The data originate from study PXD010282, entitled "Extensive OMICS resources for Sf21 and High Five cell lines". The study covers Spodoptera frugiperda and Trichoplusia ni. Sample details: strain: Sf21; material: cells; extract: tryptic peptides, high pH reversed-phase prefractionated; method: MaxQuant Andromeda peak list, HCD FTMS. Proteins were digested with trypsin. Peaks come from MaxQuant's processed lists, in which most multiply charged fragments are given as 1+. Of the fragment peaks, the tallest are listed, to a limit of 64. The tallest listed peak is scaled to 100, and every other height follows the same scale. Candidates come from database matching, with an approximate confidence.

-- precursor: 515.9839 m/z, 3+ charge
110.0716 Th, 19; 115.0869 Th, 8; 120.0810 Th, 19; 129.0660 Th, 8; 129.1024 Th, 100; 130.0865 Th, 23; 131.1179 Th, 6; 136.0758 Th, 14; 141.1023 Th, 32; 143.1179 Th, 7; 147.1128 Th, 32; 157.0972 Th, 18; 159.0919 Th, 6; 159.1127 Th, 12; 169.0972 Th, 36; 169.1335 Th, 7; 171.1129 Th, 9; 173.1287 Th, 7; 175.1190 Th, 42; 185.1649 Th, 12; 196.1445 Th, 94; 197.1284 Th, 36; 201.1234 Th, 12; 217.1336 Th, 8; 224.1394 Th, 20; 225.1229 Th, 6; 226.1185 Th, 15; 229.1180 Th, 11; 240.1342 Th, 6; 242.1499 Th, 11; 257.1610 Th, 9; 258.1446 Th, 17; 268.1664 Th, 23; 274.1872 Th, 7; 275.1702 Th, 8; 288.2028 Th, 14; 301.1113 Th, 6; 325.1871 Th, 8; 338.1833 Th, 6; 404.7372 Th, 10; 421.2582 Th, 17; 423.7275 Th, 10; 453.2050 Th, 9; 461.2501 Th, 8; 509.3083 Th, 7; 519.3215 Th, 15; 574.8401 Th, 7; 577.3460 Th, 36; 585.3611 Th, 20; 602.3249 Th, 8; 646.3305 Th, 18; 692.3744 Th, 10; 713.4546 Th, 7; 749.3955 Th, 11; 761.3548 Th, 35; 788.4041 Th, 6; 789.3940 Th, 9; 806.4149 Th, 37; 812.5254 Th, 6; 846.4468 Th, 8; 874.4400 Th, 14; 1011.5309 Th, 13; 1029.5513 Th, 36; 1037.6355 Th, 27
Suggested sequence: PAVIQPQVKPVLEK (99%)
Molecular formula: C72H124N18O19
Intensity explained: 32%
Bonds covered: 7 of 13
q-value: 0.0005
Neutral mass: 1544.930 Da
Stretches of unproven order: P1-A2, I4-Q5, P6-Q7, P10-E13
Marked peaks:
110.0716 Th, 19 = none; 115.0869 Th, 8 = none; 120.0810 Th, 19 = none; 129.0660 Th, 8 = none; 129.1024 Th, 100 = y1-H2O; 130.0865 Th, 23 = y1-NH3; 131.1179 Th, 6 = none; 136.0758 Th, 14 = none; 141.1023 Th, 32 = a2; 143.1179 Th, 7 = none; 147.1128 Th, 32 = y1; 157.0972 Th, 18 = none; 159.0919 Th, 6 = none; 159.1127 Th, 12 = none; 169.0972 Th, 36 = b2; 169.1335 Th, 7 = none; 171.1129 Th, 9 = none; 173.1287 Th, 7 = none; 175.1190 Th, 42 = none; 185.1649 Th, 12 = none; 196.1445 Th, 94 = none; 197.1284 Th, 36 = none; 201.1234 Th, 12 = none; 217.1336 Th, 8 = none; 224.1394 Th, 20 = none; 225.1229 Th, 6 = none; 226.1185 Th, 15 = none; 229.1180 Th, 11 = none; 240.1342 Th, 6 = none; 242.1499 Th, 11 = none; 257.1610 Th, 9 = none; 258.1446 Th, 17 = y2-H2O; 268.1664 Th, 23 = b3; 274.1872 Th, 7 = none; 275.1702 Th, 8 = none; 288.2028 Th, 14 = none; 301.1113 Th, 6 = none; 325.1871 Th, 8 = PQV internal; 338.1833 Th, 6 = none; 404.7372 Th, 10 = none; 421.2582 Th, 17 = none; 423.7275 Th, 10 = none; 453.2050 Th, 9 = none; 461.2501 Th, 8 = none; 509.3083 Th, 7 = b5; 519.3215 Th, 15 = y9^2; 574.8401 Th, 7 = y10-NH3^2; 577.3460 Th, 36 = none; 585.3611 Th, 20 = y5; 602.3249 Th, 8 = none; 646.3305 Th, 18 = none; 692.3744 Th, 10 = none; 713.4546 Th, 7 = y6; 749.3955 Th, 11 = none; 761.3548 Th, 35 = none; 788.4041 Th, 6 = none; 789.3940 Th, 9 = none; 806.4149 Th, 37 = none; 812.5254 Th, 6 = y7; 846.4468 Th, 8 = none; 874.4400 Th, 14 = none; 1011.5309 Th, 13 = none; 1029.5513 Th, 36 = none; 1037.6355 Th, 27 = y9